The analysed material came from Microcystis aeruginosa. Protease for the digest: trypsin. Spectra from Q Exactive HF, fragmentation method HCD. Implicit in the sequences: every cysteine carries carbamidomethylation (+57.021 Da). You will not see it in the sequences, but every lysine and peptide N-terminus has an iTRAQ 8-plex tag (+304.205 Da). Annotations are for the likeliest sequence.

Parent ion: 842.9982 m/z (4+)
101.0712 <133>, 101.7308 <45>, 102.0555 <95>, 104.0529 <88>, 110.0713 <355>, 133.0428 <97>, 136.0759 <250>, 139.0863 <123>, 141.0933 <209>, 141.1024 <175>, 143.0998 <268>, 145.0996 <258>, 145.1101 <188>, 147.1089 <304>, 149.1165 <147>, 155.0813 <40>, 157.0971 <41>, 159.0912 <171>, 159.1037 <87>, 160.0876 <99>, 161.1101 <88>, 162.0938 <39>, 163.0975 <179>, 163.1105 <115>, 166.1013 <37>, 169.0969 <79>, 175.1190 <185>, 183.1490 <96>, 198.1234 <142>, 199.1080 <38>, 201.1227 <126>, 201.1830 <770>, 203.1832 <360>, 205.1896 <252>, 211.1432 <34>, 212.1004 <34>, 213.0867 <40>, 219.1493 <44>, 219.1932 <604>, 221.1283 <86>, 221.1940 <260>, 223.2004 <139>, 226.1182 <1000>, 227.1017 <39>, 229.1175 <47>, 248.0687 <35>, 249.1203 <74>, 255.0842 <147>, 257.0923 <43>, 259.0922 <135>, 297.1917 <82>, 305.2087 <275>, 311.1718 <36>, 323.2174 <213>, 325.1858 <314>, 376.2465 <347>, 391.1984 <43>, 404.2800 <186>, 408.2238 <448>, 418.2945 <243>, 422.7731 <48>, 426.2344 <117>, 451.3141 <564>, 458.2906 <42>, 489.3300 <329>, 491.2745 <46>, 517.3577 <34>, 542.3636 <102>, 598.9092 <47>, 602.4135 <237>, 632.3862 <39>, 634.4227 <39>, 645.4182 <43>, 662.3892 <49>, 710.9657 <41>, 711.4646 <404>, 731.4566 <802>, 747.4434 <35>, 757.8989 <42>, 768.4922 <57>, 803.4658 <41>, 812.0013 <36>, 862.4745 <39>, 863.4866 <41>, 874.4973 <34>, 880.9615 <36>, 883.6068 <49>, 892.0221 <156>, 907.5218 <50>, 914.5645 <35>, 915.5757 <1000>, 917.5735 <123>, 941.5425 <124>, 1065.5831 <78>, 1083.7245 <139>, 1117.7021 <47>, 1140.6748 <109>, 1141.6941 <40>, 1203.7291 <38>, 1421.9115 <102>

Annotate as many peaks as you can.
451.3141 -> y1 +K; 883.6068 -> y2 +K; 1083.7245 -> y4 +SL; 542.3636 -> y4^2; 598.9092 -> y5^2 +I; 634.4227 -> y6^2 +A; 1421.9115 -> y8 +PG; 711.4646 -> y8^2; 768.4922 -> y9^2 +N; 812.0013 -> y10^2 +S; 892.0221 -> y11^2 +C; 941.5425 -> y12^2 +V; 376.2465 -> b1 +A; 489.3300 -> b2 +L; 602.4135 -> b3 +L; 731.4566 -> b4 +E; 915.5757 -> b6 +IA; 1140.6748 -> b8 +PQ; 226.1182 -> int. PGA; 325.1858 -> int. PQV; 426.2344 -> int. PQVT; 101.0712 -> immonium Q; 102.0555 -> immonium E; 133.0428 -> immonium C(cam); 305.2087 -> tag ion

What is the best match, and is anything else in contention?
ALLEIAPQVTFVCSNPGAISLKK (high)

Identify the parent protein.
Flavoprotein (MAE_61610, B0JKC9), residues 100 to 122.

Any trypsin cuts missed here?
The missed-cleavage count is 1, with no cut after K22.